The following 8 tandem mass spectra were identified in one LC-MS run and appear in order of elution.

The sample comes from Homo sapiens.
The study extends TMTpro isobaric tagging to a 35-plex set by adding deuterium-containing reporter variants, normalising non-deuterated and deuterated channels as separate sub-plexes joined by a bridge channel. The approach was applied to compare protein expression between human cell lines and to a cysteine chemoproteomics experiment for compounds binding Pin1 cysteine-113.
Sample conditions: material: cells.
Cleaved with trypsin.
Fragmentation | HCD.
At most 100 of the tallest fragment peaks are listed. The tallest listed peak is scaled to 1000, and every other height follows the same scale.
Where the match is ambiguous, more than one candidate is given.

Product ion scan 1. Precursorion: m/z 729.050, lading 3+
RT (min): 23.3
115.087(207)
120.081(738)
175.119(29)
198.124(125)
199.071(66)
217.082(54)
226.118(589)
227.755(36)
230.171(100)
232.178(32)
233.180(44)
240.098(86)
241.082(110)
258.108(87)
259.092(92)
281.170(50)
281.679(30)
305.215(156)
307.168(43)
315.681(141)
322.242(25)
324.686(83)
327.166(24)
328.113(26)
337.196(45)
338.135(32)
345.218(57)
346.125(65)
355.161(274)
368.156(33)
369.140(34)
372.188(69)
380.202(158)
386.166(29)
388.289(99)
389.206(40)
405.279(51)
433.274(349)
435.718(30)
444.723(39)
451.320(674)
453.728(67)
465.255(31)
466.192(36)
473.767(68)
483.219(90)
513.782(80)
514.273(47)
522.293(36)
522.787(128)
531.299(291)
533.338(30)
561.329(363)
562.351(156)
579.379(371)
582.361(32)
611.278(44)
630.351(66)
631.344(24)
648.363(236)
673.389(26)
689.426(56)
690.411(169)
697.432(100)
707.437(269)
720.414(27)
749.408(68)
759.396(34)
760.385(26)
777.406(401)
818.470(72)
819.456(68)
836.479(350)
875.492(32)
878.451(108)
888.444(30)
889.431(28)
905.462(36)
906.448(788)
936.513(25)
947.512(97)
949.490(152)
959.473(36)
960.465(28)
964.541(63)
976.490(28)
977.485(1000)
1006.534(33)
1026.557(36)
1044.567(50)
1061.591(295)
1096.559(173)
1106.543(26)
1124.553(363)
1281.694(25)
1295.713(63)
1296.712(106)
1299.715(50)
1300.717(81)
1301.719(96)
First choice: (tmtpro)-QQSEEAFPQEQQK(tmtpro), secure, 99%
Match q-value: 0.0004; Observed mass: 2184.128 Da; Stretches of unproven order: none
Ion assignments:
b6	977.485
b5	906.448
immonium F	120.081
y1	451.320
int(PQ)	226.118
b4	777.406
y2	579.379
b2	561.329
b7	1124.553
y4	836.479
b1	433.274
y6	1061.591
y6^2	531.299
int(PQE)	355.161
y3	707.437
b3	648.363
a7	1096.559
y3-17	690.411
y2-17	562.351
tag ion	305.215
a6	949.490
y6-17^2	522.787
int(PQ-28)	198.124
int(EE-18)	241.082
a5	878.451
y5-17	947.512
int(EE)	259.092
int(PQEQ)	483.219
int(QE)	258.108
int(QE-18)	240.098
y4-18	818.470
y4-17	819.456
y5-18^2	473.767
a4	749.408
b3-18	630.351
int(SE-18)	199.071
int(SEE)	346.125
y5	964.541
y3-18	689.426
int(SE)	217.082
a1	405.279
y6-17	1044.567
int(PQEQQ)	611.278
y6-18^2	522.293
b6-18	959.473
b4-18	759.396
int(QEQ-18)	368.156
b5-18	888.444
y2-17^2	281.679
a2	533.338
int(QEQ)	386.166
b6-17	960.465
b4-17	760.385
int(SEE-18)	328.113
b7-18	1106.543

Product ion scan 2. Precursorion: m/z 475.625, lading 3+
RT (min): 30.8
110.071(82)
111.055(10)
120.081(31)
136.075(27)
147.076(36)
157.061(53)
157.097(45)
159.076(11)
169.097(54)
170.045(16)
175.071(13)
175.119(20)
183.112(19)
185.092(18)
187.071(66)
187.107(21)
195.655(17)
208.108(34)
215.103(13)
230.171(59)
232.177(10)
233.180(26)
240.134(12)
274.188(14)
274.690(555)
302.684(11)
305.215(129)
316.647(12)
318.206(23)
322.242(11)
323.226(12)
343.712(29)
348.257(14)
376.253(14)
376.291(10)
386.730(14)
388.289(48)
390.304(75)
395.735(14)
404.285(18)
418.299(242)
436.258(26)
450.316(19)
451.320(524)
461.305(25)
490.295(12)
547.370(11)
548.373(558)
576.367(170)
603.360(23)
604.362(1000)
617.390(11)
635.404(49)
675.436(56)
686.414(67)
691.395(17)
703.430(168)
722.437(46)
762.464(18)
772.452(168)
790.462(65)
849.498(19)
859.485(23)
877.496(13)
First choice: (tmtpro)-IGEVSSPK(tmtpro), secure, 99%
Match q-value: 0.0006; Observed mass: 1423.853 Da; Stretches of unproven order: G2-E3
Ion assignments:
b3	604.362
y2	548.373
y2^2	274.690
y1	451.320
b1	418.299
a3	576.367
b4	703.430
b5-18	772.452
tag ion	305.215
a1	390.304
int(GE)	187.071
b5	790.462
a4	675.436
int(VS-18)	169.097
int(SS-18)	157.061
y3	635.404
y4	722.437
int(SP-28)	157.097
int(SS-28)	147.076
b6-18	859.485
y3^2	318.206
int(VS)	187.107
a6	849.498
a5	762.464
int(SP)	185.092
int(SS)	175.071
b6	877.496
y3-18	617.390
int(GE-28)	159.076

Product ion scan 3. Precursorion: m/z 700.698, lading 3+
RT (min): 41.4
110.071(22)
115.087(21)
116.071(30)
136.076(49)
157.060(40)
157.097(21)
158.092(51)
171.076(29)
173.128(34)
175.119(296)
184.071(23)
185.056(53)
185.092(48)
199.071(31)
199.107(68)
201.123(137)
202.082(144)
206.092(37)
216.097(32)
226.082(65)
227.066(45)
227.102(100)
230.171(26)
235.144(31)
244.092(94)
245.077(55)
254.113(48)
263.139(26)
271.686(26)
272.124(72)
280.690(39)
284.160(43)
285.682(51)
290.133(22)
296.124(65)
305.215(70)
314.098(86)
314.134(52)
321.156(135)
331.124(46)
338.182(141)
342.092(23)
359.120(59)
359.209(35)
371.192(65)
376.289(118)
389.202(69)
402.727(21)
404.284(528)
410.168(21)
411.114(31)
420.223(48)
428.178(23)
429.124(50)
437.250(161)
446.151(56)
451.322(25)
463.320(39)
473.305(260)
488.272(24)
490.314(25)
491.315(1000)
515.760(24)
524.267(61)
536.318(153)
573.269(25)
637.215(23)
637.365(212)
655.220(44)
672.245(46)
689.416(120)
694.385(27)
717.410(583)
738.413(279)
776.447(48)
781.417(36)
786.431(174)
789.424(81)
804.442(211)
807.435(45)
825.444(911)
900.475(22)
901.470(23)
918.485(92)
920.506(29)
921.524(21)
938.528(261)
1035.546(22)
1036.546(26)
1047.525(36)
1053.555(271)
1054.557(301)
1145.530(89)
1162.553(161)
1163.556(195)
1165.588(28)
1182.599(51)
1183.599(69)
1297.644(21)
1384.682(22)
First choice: (tmtpro)-VSPESNEDISTTVVYR, secure, 99%
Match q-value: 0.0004; Observed mass: 2099.072 Da; Stretches of unproven order: P3-E4
Ion assignments:
b2	491.315
y7	825.444
b4	717.410
b1	404.284
y9 isotope	1054.557
y1	175.119
y6	738.413
y9	1053.555
y8	938.528
b2-18	473.305
y5	637.365
b5	804.442
b8 isotope	1163.556
b5-18	786.431
y3	437.250
b8	1162.553
y4	536.318
int(SN)	202.082
y2	338.182
int(IS)	201.123
y2-17	321.156
a4	689.416
a1	376.289
int(PE)	227.102
int(NE)	244.092
b6	918.485
b8-17	1145.530
int(STT-18)	272.124
tag ion	305.215
y10 isotope	1183.599
int(STTV)	389.202
int(PE-28)	199.107
int(SPE-18)	296.124
int(NE-18)	226.082
int(NED)	359.120
int(SNED)	446.151
int(ED)	245.077
int(SPE)	314.134
y10	1182.599
y1-17	158.092
immonium Y	136.076
a5	776.447
y3-17	420.223
int(SP)	185.092
int(PESNED)	672.245
int(ESN)	331.124
y7-18	807.435
int(ED-18)	227.066
a2	463.320
b7	1047.525
int(IS-28)	173.128
int(NE-28)	216.097
int(VY-28)	235.144
y9-18 isotope	1036.546
int(VY)	263.139
b6-18 isotope	901.470
int(PESN)	428.178
int(SN-18)	184.071
int(STT)	290.133
y9-18	1035.546
b6-18	900.475
int(SP-28)	157.097

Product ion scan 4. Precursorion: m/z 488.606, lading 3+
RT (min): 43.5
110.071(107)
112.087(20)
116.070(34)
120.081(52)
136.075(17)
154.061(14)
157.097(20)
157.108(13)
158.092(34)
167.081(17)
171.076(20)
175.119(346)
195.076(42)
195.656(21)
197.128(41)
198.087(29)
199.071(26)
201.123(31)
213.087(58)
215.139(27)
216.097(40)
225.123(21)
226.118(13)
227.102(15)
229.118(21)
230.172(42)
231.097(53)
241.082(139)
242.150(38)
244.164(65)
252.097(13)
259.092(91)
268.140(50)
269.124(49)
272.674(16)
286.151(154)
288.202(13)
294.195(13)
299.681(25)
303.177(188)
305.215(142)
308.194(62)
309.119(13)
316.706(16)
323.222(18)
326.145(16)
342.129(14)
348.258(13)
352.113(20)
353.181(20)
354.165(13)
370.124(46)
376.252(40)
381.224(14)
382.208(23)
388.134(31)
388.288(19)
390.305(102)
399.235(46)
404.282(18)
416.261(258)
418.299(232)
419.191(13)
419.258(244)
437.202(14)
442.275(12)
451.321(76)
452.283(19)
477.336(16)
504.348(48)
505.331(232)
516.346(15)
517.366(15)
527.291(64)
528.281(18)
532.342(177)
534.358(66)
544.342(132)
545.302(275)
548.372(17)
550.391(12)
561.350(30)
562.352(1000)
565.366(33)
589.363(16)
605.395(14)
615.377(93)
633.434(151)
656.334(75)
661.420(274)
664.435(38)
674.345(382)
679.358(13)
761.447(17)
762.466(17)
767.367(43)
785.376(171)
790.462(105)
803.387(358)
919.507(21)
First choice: (tmtpro)-LSGVEEELQR, secure, 99%
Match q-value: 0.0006; Observed mass: 1462.796 Da; Stretches of unproven order: none
Ion assignments:
b3	562.352
y5	674.345
y6	803.387
y1	175.119
y4	545.302
b4	661.420
y3	416.261
b1	418.299
b2	505.331
y2	303.177
y6-18	785.376
y2-17	286.151
tag ion	305.215
int(EE-18)	241.082
b3-18	544.342
b5	790.462
a1	390.305
int(EE)	259.092
y5-18	656.334
a3	534.358
y4-18	527.291
int(EE-28)	231.097
int(EEE-18)	370.124
y3-17	399.235
int(LQ)	242.150
y1-17	158.092
int(EEE)	388.134
int(VE-28)	201.123
int(VE)	229.118
b6	919.507
immonium R-17	112.087
int(GV)	157.097
y4-17	528.281
a5	762.466
a2	477.336
y1-18	157.108

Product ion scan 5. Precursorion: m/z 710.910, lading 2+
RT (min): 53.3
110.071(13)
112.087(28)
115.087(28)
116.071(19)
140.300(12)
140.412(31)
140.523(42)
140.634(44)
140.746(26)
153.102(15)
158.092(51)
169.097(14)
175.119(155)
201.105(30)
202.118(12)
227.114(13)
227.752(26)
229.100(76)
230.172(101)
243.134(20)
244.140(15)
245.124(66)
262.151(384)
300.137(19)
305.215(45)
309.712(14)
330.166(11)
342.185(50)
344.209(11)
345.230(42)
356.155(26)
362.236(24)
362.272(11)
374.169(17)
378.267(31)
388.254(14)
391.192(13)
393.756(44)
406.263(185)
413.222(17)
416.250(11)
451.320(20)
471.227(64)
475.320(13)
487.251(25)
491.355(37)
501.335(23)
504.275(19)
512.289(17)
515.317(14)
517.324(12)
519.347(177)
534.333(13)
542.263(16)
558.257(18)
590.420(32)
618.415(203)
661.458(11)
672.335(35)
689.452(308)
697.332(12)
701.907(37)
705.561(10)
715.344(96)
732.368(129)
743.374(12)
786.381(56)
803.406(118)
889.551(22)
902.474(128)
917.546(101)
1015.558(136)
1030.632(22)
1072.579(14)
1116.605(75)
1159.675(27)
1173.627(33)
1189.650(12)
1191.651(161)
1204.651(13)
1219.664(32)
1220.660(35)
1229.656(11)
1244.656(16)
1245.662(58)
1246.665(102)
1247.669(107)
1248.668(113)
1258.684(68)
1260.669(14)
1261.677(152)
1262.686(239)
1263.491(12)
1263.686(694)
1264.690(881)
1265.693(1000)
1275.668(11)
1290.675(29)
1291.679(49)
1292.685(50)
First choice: (tmtpro)-TIVAPMLESR, secure, 99%
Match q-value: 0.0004; Observed mass: 1419.805 Da; Stretches of unproven order: P5-M6
Ion assignments:
y2	262.151
b4	689.452
b3	618.415
b1	406.263
b2	519.347
y1	175.119
y9	1015.558
y6	732.368
y8	902.474
y7	803.406
b6	917.546
y6-17	715.344
y2-17	245.124
int(PMLE)	471.227
y7-17	786.381
y1-17	158.092
int(PML)	342.185
tag ion	305.215
a2	491.355
parent-18^2	701.907
a3	590.420
a1	378.267
immonium R-17	112.087
b8	1159.675
y4-17	487.251
b2-18	501.335
b7	1030.632
a6	889.551
int(APM)	300.137
y4	504.275
int(PMLES)	558.257
y3-17	374.169
int(APML)	413.222
y2-18	244.140
y3	391.192
a4	661.458
int(LES)	330.166

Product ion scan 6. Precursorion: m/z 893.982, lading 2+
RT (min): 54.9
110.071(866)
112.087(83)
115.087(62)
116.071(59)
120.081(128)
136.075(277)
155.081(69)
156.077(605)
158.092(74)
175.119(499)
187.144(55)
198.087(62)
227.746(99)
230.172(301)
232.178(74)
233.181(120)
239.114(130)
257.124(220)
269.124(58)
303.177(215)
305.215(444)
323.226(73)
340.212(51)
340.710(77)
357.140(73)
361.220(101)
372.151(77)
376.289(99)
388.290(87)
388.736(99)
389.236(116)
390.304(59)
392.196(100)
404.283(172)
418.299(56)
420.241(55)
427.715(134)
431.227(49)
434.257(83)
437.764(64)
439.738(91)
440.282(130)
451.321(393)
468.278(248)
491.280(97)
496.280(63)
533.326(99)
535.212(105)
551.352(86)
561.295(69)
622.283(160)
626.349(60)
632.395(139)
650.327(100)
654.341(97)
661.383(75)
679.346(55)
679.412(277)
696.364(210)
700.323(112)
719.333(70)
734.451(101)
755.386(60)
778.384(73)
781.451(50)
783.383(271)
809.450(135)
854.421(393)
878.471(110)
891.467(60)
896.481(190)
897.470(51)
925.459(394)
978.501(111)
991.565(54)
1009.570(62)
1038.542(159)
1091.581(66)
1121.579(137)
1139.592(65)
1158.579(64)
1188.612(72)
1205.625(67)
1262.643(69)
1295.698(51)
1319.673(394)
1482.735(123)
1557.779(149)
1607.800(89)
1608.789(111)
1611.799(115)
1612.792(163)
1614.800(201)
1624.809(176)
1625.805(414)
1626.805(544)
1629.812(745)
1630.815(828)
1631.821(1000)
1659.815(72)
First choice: (tmtpro)-YGGNLSLQSAMSVR, probable, 90%
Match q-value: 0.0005; Observed mass: 1785.949 Da; Stretches of unproven order: S9-A10, S12-V13
Ion assignments:
y1	175.119
tag ion	305.215
y13	1319.673
immonium Y	136.075
b1	468.278
b4	696.364
b6	896.481
b5	809.450
a1	440.282
y9	978.501
b6-18	878.471
y3	361.220
y6	650.327
immonium R-17	112.087
y1-17	158.092
y7	778.384
y11-17	1188.612
y12	1262.643
y11	1205.625
y10	1091.581
b7	1009.570
y8	891.467
b4-17	679.346
b7-18	991.565
b10	1295.698
a5	781.451

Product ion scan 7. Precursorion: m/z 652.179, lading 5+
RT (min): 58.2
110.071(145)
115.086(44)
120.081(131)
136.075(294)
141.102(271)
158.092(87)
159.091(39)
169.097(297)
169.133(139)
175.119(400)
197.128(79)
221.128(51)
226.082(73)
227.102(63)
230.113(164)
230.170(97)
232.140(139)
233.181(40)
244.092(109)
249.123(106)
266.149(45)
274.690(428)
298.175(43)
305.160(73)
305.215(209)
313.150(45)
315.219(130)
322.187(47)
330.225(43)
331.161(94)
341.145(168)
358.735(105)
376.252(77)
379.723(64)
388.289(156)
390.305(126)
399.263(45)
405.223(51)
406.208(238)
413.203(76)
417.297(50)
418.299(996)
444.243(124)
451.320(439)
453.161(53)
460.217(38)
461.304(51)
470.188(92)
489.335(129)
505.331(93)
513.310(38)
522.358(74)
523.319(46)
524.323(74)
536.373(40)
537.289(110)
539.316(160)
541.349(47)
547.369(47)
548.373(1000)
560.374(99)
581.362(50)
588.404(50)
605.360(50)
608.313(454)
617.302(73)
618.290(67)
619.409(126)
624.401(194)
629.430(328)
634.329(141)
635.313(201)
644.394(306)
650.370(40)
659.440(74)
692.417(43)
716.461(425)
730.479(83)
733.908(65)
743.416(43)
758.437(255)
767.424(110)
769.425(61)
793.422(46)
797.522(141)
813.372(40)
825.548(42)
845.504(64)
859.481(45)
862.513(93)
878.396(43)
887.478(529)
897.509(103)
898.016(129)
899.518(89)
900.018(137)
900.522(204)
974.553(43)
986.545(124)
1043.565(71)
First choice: (tmtpro)-IPENEVPAPVK(tmtpro)PVTDSTSAPAPK(tmtpro), probable, 90%
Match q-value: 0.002; Observed mass: 3255.859 Da; Stretches of unproven order: P2-E3, P7-A19
Ion assignments:
y2	548.373
b1	418.299
b5	887.478
y1	451.320
y2^2	274.690
y4	716.461
int(PVK(tmtpro))	629.430
b3	644.394
b4	758.437
tag ion	305.215
int(PEN)	341.145
int(PAPVK(tmtpro))	797.522
y3	619.409
a1	390.305
b6	986.545
y4^2	358.735
int(PENE)	470.188
int(K(tmtpro)PVT)	730.479
int(PVTD)	413.203
int(PAP)	266.149
a5	859.481
int(PVT)	298.175
int(PVK(tmtpro)PV)	825.548

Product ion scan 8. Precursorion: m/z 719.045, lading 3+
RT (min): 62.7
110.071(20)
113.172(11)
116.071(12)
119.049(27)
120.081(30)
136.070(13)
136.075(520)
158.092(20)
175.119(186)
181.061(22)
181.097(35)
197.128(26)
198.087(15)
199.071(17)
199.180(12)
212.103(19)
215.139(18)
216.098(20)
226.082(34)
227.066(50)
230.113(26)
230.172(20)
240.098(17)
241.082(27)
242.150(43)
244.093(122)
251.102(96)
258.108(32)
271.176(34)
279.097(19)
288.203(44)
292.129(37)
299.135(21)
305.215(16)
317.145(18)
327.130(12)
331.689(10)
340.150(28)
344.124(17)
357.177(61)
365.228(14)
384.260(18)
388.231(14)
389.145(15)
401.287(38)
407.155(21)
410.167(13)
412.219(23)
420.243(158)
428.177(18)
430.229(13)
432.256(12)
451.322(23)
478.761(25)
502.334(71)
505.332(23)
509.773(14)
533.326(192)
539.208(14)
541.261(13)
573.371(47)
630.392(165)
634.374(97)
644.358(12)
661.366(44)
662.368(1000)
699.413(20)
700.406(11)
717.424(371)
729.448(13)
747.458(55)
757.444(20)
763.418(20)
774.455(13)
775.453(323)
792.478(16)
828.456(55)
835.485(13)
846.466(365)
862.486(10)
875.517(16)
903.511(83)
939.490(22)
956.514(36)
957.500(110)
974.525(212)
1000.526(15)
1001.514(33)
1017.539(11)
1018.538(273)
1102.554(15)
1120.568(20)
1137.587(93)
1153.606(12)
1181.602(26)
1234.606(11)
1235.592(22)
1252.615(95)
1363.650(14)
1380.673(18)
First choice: (tmtpro)-DLEIQDYQESGATLIR, secure, 99%
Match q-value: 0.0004; Observed mass: 2154.113 Da; Stretches of unproven order: none
Ion assignments:
b3	662.368
immonium Y	136.075
y7	717.424
y8	846.466
b4	775.453
b6	1018.538
y9	974.525
b2	533.326
y1	175.119
y6	630.392
b1	420.243
int(QD)	244.093
y9-17	957.500
a3	634.374
int(DY-28)	251.102
y11	1252.615
y10	1137.587
b5	903.511
y4	502.334
int(IQD)	357.177
a4	747.458
y8-18	828.456
y5	573.371
y2	288.203
int(IQ)	242.150
y3	401.287
int(YQ)	292.129
y9-18	956.514
y2-17	271.176
b6-17	1001.514
int(QE)	258.108
b7	1181.602
int(TL-18)	197.128
int(GAT)	230.113
y9-18^2	478.761
a2	505.332
y11-17	1235.592
int(QDY)	407.155
int(SGA)	216.098
y1-17	158.092
y10-17	1120.568
y7-18	699.413
b4-18	757.444
int(DY)	279.097
int(GAT-18)	212.103
y3-17	384.260
int(SGAT)	317.145
y12	1380.673
int(TL)	215.139
int(QE-18)	240.098
tag ion	305.215
a5	875.517
b6-18	1000.526
int(SGA-18)	198.087
y12-17	1363.650
a7	1153.606
b3-18	644.358
y11-18	1234.606